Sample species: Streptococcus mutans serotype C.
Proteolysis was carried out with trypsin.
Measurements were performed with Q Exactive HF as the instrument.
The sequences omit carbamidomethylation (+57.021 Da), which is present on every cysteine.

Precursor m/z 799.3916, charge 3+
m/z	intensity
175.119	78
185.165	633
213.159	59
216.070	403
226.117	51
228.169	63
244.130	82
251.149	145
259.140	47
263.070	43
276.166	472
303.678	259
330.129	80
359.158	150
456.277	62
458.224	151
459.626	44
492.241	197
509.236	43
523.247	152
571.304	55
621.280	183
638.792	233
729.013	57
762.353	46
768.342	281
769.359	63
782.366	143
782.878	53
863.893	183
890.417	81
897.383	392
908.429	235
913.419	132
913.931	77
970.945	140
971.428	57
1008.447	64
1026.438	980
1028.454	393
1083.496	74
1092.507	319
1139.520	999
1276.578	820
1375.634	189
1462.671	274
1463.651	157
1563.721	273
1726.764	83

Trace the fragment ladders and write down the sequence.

The precursor has m/z 799.3916 and charge 3+, which gives a neutral mass of 2395.153 Da.

Beginning at water plus a proton (19.018), read the y ions from the C-terminus:
y1 175.119: +156.101 = R
y2 276.166: +101.047 = T
y4 492.241: +216.075 = perhaps D + T, or E + S (order unknown)
y5 621.280: +129.039 = E
y6 768.342: +147.062 = F
y7 897.383: +129.041 = E
y8 1026.438: +129.055 = E
y9 1139.520: +113.082 = L/I
y10 1276.578: +137.058 = H
y11 1375.634: +99.056 = V
y12 1462.671: +87.037 = S
y13 1563.721: +101.050 = T
How far from the last y ion to MH+? 832.44 = a gap, not read here

Reading from the N-terminal end, the b series starts at a proton (1.007):
b2 213.159: +212.152 = perhaps L/I + V (order unknown)
b4 456.277: +243.118 = perhaps D + K, or G + W, or R + S (order unknown)
b5 571.304: +115.027 = D

Given the precursor mass, the b ion at 571.304 and the y ion at 1563.721 break bonds that are 262.14 apart: perhaps V + Y (order unknown)

What the steps support is <gap 212.152><gap 243.118>D<gap 262.14>TSVHLEEFE<gap 216.075>TR; they leave the rest open. Each L may be isoleucine.

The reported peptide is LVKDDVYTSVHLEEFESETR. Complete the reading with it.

212.152: LV, 212.152 by calculation
243.118: KD, 243.122 by calculation
262.14: VY, 262.132 by calculation
216.075: SE, 216.075 by calculation
Its calculated mass is 2395.154 Da, and the precursor gives 2395.153.

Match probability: 0.99
Labelled peaks: 175.119 (y1), 276.166 (y2), 492.241 (y4), 621.280 (y5), 768.342 (y6), 897.383 (y7), 1026.438 (y8), 1139.520 (y9), 1276.578 (y10), 638.792 (y10^2), 1375.634 (y11), 1462.671 (y12), 1563.721 (y13), 782.366 (y13^2), 1726.764 (y14), 863.893 (y14^2), 913.419 (y15^2), 970.945 (y16^2), 1028.454 (y17^2), 1092.507 (y18^2), 213.159 (b2), 456.277 (b4), 571.304 (b5), 259.140 (y2-17), 1083.496 (y18-18^2), 185.165 (a2), 228.169 (int. VK), 244.130 (int. KD), 251.149 (int. HL), 330.129 (int. DDV), 359.158 (int. KDD), 458.224 (int. VKDD), 509.236 (int. HLEE)